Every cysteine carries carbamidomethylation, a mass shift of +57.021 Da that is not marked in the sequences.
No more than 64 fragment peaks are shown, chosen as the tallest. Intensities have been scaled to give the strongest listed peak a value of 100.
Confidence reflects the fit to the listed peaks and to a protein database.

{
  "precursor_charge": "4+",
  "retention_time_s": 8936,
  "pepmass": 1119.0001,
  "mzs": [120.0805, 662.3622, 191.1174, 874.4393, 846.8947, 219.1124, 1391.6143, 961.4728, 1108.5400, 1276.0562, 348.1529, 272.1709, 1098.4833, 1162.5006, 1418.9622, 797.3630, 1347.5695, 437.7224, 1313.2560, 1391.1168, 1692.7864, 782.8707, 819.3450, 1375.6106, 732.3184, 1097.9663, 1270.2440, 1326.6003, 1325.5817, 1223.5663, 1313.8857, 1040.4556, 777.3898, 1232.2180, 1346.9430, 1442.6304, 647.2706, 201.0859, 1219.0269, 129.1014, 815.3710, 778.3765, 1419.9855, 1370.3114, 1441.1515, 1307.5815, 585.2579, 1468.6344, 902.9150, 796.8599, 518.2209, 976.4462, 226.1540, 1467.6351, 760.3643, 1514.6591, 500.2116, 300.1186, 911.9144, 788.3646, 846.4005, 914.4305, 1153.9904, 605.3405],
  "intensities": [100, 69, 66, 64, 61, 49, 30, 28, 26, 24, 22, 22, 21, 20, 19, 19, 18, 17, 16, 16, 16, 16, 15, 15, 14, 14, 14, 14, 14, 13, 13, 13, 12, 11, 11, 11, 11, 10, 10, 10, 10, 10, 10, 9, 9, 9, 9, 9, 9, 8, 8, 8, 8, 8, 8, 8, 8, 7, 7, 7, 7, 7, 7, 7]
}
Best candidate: FAESTEISELSHNFVMVN(deam)LEDEEEPKDEDFSPDGGYIPR
P(correct): 30%
Also possible: FAESTEISELSHNFVMVNLEDEEEPKDEDFSPDGGYIPR selected as M+1 (25%); FAESTEISELSHN(deam)FVMVNLEDEEEPKDEDFSPDGGYIPR (20%); anything else (25%)
Precursor neutral mass: 4471.971 Da
Ion assignments under the best match: Imm-F (120.0805); a2 (191.1174); internal AE (201.0859); b2 (219.1124); internal PK (226.1540); y2 (272.1709); internal SPD (300.1186); b3 (348.1529); y8^2 (437.7224); b5-18 (518.2209); y5 (605.3405); b6-18 (647.2706); y6 (662.3622); y19^3 (732.3184); b7-18 (760.3643); y7 (777.3898); b14-17^2 (788.3646); b14^2 (796.8599); b15^2 (846.4005); y15^2 (846.8947); y8 (874.4393); b16-18^2 (902.9150); b16^2 (911.9144); y9 (961.4728); y18^2 (1040.4556); y19^2 (1097.9663); y10 (1108.5400); y20-17^2 (1153.9904); y20^2 (1162.5006); y21^2 (1219.0269); y11 (1223.5663); y33^3 (1270.2440); y34^3 (1313.2560); b23^2 (1326.6003); y35^3 (1346.9430); b24^2 (1391.1168); y24^2 (1391.6143); y37^3 (1418.9622); y25^2 (1441.1515); y38^3 (1442.6304); y13 (1467.6351); y13 13C (1468.6344); y26^2 (1514.6591); y15 (1692.7864)

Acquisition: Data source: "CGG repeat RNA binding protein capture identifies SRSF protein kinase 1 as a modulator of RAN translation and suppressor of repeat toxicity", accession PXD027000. Sampled organism(s): Homo sapiens. Triplex SILAC HEK293T, PP7-tagged RNA baits captured with PCP-3xFLAG on M2 FLAG beads; on-bead DTT reduction and trypsin digestion; 50 cm PepMap C18 nano-LC, 180 min gradient; Orbitrap Fusion. Recorded for this sample: strain: HEK293T; material: cells; extract: FLAG pull-down of PP7-tagged RNA. For digestion, trypsin was used. Fragmentation by HCD; spectra measured on Orbitrap Fusion.